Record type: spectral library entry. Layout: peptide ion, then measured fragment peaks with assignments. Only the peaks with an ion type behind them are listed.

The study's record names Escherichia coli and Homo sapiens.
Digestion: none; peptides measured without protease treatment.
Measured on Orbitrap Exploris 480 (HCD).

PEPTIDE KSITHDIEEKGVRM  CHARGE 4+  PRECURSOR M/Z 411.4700
#1 110.0713 : 40 immonium H
#2 173.1285 : 58 int(SI-CO)
#3 201.1233 : 25 int(SI)
#4 211.1199 : 4 int(TH-CO)
#5 215.1399 : 5 int(IT)
#6 229.1185 : 6 int(DI)
#7 239.1144 : 11 int(TH)
#8 253.0935 : 7 int(HD)
#9 275.6544 : 6 b_5-NH3++
#10 287.1624 : 4 y_5-NH3++
#11 289.1335 : 4 y_2-NH3
#12 295.6755 : 5 y_5++
#13 306.1570 : 9 y_2
#14 312.1937 : 5 b_3-NH3
#15 333.1658 : 19 b_6-NH3++
#16 341.6782 : 7 b_6++
#17 351.1931 : 13 y_6-H2O++
#18 354.1404 : 8 int(THD)
#19 360.1960 : 10 y_6++
#20 389.7100 : 4 b_7-NH3++
#21 398.2222 : 4 b_7++
#22 405.2253 : 9 y_3
#23 407.2137 : 32 p-NH3++++
#24 407.4635 : 27 p-NH3++++ isotope
#25 415.7170 : 5 y_7-H2O++
#26 438.8869 : 11 y_11+++
#27 454.2305 : 10 b_8-NH3++
#28 462.2494 : 100 y_4
#29 462.7449 : 5 b_8++
#30 467.2279 : 4 int(ITHD)
#31 476.5832 : 5 y_12+++
#32 481.2593 : 8 y_8++
#33 505.5928 : 21 y_13+++
#34 518.7527 : 4 b_9-NH3++
#35 538.7731 : 13 y_9++
#36 590.3435 : 14 y_5
#37 607.3037 : 20 y_10++
#38 648.8275 : 5 y_11-H2O++
#39 649.3281 : 5 y_11-H2O++ isotope
#40 657.8283 : 38 y_11++
#41 665.3221 : 7 b_6-NH3
#42 682.3510 : 6 b_6
#43 719.3882 : 12 y_6
#44 778.4020 : 4 b_7-NH3
#45 848.4262 : 11 y_7
#46 961.5207 : 5 y_8
#47 1076.5425 : 12 y_9
How sure: 99%

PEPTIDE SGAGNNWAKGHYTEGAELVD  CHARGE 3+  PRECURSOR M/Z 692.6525
#1 110.0714 : 9 immonium H
#2 129.0658 : 3 int(GA)
#3 134.0450 : 9 y_1
#4 136.0758 : 9 immonium Y
#5 145.0609 : 6 b_2
#6 159.0929 : 3 immonium W
#7 185.1650 : 7 int(LV-CO)
#8 201.0871 : 9 int(AE)
#9 213.1604 : 4 int(LV)
#10 216.0985 : 5 b_3
#11 233.1136 : 24 y_2
#12 243.1357 : 2 int(EL)
#13 258.1082 : 3 int(EGA)
#14 359.1570 : 2 int(TEGA)
#15 370.1356 : 4 b_5-NH3
#16 387.1576 : 5 b_5
#17 484.1792 : 7 b_6-NH3
#18 501.2043 : 4 b_6
#19 622.2796 : 3 b_12++
#20 663.8021 : 2 b_13-H2O++
#21 670.2582 : 6 b_7-NH3
#22 672.8129 : 5 b_13++
#23 687.2765 : 5 b_7
#24 728.3210 : 4 b_14-H2O++
#25 737.3281 : 12 b_14++
#26 741.2990 : 5 b_8-NH3
#27 756.8414 : 3 b_15-H2O++
#28 757.3314 : 5 b_15-NH3++
#29 758.3271 : 9 b_8
#30 765.8415 : 17 b_15++
#31 792.3543 : 6 b_16-H2O++
#32 792.8506 : 9 b_16-NH3++
#33 801.3588 : 37 b_16++
#34 856.8784 : 11 b_17-H2O++
#35 857.3702 : 18 b_17-NH3++
#36 865.8817 : 100 b_17++
#37 886.4229 : 3 b_9
#38 913.4183 : 4 b_18-H2O++
#39 913.9159 : 6 b_18-NH3++
#40 922.4230 : 18 b_18++
#41 943.4382 : 3 b_10
#42 1080.4960 : 7 b_11
#43 1243.5630 : 6 b_12
#44 1344.6174 : 6 b_13
How sure: 99%